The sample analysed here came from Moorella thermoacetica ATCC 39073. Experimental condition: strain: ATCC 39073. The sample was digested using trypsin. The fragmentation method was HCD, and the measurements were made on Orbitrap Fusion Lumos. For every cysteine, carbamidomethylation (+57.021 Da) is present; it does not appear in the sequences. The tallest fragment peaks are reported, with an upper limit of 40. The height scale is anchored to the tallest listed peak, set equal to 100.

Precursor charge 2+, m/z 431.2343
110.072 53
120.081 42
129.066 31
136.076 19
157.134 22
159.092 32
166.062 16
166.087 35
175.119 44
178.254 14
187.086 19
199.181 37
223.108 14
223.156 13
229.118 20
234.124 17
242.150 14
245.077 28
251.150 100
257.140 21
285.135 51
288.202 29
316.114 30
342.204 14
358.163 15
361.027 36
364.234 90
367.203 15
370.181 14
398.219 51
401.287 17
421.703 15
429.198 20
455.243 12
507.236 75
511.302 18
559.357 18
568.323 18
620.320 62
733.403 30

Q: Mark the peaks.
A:
166.087  y(1)
223.108  y(2)
507.236  y(4)
620.320  y(5)
733.403  y(6)
367.203  y(6)²⁺
129.066  b(2)
242.150  b(3)
364.234  internal LLH
398.219  internal LHF
455.243  internal LHFG
511.302  internal LLHF
110.072  immonium H
120.081  immonium F

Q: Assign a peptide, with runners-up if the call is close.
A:
1. GALLHFGF, probability 99%

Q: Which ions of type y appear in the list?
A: y1, y2, y4, y5 and y6.

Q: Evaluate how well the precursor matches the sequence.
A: The m/z calculates to 431.2345, so the error is -0.5 ppm.

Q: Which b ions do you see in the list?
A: b2 and b3.